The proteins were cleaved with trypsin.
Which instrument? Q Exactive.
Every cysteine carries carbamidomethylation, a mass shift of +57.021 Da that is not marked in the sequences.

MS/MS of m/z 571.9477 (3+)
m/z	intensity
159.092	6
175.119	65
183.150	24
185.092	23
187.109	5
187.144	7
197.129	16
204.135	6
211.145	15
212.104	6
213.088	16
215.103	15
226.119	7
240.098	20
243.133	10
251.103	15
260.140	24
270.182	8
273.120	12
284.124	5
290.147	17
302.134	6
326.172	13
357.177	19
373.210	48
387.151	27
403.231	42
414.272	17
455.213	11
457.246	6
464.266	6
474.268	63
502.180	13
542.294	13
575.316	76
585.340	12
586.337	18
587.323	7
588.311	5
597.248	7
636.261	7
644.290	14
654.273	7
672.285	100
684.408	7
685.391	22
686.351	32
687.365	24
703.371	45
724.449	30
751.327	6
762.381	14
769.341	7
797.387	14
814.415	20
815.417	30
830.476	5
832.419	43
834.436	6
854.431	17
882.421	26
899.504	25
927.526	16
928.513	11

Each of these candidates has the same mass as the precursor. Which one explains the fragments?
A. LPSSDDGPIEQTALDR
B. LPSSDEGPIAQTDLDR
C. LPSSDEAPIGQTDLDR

Option A: LPSSDDGPIEQTALDR.

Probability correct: 0.99
Fragment matches:
m/z 175.119: y1
m/z 183.150: a2
m/z 185.092: internal PS
m/z 211.145: b2
m/z 243.133: internal IE
m/z 270.182: a3
m/z 273.120: y2-NH3
m/z 290.147: y2
m/z 387.151: internal PSSD
m/z 403.231: y3
m/z 457.246: y4-NH3
m/z 474.268: y4
m/z 502.180: internal PSSDD
m/z 575.316: y5
m/z 597.248: b6-H2O
m/z 644.290: a7
m/z 654.273: b7-H2O
m/z 672.285: b7
m/z 686.351: y6-NH3
m/z 703.371: y6
m/z 751.327: b8-H2O
m/z 769.341: b8
m/z 814.415: y7-H2O
m/z 832.419: y7
m/z 854.431: a9
m/z 882.421: b9